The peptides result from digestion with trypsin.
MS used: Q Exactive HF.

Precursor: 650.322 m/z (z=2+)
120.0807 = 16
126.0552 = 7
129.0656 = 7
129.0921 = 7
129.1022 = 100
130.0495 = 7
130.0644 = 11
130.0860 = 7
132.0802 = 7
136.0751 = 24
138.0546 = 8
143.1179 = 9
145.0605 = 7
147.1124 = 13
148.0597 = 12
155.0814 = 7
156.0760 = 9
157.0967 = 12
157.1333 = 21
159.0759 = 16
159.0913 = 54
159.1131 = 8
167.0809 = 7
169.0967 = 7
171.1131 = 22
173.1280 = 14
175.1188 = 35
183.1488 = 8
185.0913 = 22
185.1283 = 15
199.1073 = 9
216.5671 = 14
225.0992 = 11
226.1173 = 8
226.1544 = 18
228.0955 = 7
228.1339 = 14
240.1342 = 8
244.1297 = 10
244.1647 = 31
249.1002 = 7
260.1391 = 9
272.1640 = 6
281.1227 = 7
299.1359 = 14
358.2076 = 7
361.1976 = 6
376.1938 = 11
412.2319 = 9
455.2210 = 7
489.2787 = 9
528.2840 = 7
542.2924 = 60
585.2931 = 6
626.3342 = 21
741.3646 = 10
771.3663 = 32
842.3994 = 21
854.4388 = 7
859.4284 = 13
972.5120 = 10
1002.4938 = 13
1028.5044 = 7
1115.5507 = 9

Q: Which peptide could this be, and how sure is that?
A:
* LGTWAGGDPSNPK - 0.99

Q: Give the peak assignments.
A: 147.1124 -> y1; 244.1647 -> y2; 358.2076 -> y3; 542.2924 -> y5; 771.3663 -> y8; 842.3994 -> y9; 171.1131 -> b2; 272.1640 -> b3; 129.1022 -> y1-18; 130.0860 -> y1-17; 226.1544 -> y2-18; 143.1179 -> a2; 281.1227 -> PSN-18 internal; 299.1359 -> PSN internal; 159.0913 -> imm W

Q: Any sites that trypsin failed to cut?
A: None present.